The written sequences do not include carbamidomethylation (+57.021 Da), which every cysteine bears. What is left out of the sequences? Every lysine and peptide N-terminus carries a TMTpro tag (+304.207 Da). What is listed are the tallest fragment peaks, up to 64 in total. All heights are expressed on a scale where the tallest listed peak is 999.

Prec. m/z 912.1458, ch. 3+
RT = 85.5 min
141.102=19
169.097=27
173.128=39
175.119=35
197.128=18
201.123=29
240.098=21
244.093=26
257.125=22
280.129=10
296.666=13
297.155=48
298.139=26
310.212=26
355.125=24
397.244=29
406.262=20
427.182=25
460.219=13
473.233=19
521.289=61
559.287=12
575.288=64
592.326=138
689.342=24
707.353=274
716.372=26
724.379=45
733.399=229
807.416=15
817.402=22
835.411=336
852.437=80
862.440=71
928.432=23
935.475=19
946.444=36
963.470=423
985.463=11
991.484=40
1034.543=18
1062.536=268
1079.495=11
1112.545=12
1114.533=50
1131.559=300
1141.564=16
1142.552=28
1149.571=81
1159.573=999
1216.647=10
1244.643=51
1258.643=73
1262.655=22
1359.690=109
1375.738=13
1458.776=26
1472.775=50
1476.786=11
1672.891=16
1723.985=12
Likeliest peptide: TDADQQVSILTVPAEEPGSFAVR
Match confidence: 99%
Mods: only the fixed ones; Formula: C113[13C]7H193N29[15N]2O41; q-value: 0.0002; Source protein: Rab proteins geranylgeranyltransferase component A (Chm, G3V607); Location: 463-485; Neutral mass: 2733.416 Da; Residues the ladder does not order: P13-A14, P17-V22
Peak labels:
- 141.102: int(PA-CO)
- 169.097: int(PA)
- 173.128: int(SI-CO)
- 175.119: y1
- 197.128: int(VP)
- 201.123: int(SI)
- 244.093: int(DQ)
- 257.125: int(QQ)
- 280.129: int(PAE-H2O)
- 298.139: int(PAE)
- 406.262: b1
- 427.182: int(PAEE)
- 460.219: int(PGSFA)
- 521.289: b2
- 559.287: int(PGSFAV)
- 592.326: b3
- 689.342: b4-H2O
- 707.353: b4
- 716.372: y7-NH3
- 733.399: y7
- 807.416: a5
- 817.402: b5-H2O
- 835.411: b5
- 862.440: y8
- 935.475: a6
- 946.444: b6-NH3
- 963.470: b6
- 991.484: y9
- 1034.543: a7
- 1062.536: b7
- 1131.559: b8-H2O
- 1141.564: y11-H2O
- 1142.552: y11-NH3
- 1149.571: b8
- 1159.573: y11
- 1244.643: b9-H2O
- 1258.643: y12
- 1262.655: b9
- 1359.690: y13
- 1375.738: b10
- 1458.776: b11-H2O
- 1472.775: y14
- 1476.786: b11

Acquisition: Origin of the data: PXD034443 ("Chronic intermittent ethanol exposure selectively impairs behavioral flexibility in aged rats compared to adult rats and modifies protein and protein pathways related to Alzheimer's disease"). Biological source: Rattus norvegicus. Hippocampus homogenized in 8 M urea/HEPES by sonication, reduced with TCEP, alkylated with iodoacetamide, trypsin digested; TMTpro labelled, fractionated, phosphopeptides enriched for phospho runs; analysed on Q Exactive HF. The sample: material: hippocampus; time: young adult (8 weeks old at start); tmt mix: ethanol gavage and water gavage rats; fraction: 16. Protein digestion was performed with trypsin. The instrument used was Q Exactive HF.